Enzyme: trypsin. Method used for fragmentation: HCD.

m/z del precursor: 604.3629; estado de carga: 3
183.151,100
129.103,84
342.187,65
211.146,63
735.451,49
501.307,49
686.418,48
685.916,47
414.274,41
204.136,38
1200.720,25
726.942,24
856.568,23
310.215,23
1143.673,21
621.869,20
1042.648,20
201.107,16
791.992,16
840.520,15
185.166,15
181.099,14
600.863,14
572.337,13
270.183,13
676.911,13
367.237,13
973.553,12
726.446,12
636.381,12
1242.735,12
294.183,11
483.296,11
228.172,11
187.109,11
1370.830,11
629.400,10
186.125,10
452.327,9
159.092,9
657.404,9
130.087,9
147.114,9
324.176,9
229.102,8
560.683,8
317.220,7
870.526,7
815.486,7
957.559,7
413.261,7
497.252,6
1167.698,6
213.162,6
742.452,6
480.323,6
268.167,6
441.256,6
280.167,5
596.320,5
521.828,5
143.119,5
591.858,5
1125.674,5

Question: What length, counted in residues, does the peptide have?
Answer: The peptide has 17 residues.

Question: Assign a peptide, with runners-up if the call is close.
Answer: MPIVGLGTWKSPLGKVK
Match confidence: secure
Also possible: nothing close

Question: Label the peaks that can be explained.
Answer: y1-H2O (129.10) | y1-NH3 (130.09) | y1 (147.11) | imm. W (159.09) | int PI-CO (183.15) | int IV-CO (185.17) | int GK (186.13) | a2 (201.11) | int PI (211.15) | int IV (213.16) | y2-H2O (228.17) | b2 (229.10) | int PLG (268.17) | int IVG (270.18) | int PIV (310.22) | b3-H2O (324.18) | b3 (342.19) | int PIVG (367.24) | a4 (413.26) | y4-NH3 (414.27) | b4 (441.26) | int PIVGL (480.32) | y9²⁺ (521.83) | y16³⁺ (560.68) | y11-H2O²⁺ (591.86) | y11²⁺ (600.86) | y12²⁺ (657.40) | y13-H2O²⁺ (676.91) | y13²⁺ (685.92) | y13²⁺ M+1 (686.42) | y14-H2O²⁺ (726.45) | y14-NH3²⁺ (726.94) | y14²⁺ (735.45) | y15²⁺ (791.99) | y16²⁺ (840.52) | y8 (856.57) | y9 (1042.65) | y11 (1200.72) | y13 (1370.83)